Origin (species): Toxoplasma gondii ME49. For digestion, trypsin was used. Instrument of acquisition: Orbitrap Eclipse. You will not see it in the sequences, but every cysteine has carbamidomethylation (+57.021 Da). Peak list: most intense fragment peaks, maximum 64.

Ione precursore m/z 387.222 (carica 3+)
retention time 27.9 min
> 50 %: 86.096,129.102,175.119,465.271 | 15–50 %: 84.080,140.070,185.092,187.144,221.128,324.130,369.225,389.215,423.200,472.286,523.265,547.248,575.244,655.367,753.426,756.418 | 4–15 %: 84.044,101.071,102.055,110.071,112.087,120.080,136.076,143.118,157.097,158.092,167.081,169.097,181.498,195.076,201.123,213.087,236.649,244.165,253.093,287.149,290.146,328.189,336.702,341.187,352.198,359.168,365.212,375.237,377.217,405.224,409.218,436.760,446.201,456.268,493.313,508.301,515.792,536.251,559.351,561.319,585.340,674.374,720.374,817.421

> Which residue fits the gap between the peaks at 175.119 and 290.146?
A residue mass of 115.027, that of aspartate (D), matches the observed gap of 115.027.

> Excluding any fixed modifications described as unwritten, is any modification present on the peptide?
Yes, this peptide has oxidation on M7.

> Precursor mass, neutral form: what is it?
1158.644 Da [(m/z − 1.00728) × 3].

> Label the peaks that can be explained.
y1 175.119
y2 290.146
y3 389.215
y4 536.251
y6 720.374
y7 817.421
y7++ 409.218
y1-NH3 158.092
y5-CH4SO 585.340
b5-H2O 493.313
b7-H2O 753.426
b7-H2O++ 377.217
a2 187.144
imm K-NH3 84.080
imm L/I 86.096
imm R-NH3 112.087

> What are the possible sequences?
TLKPALM[Oxidation]VDR (secure)

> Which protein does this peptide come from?
Sin3-associated polypeptide SAP18 (SAP18, S8F3I3), residues 481 to 490.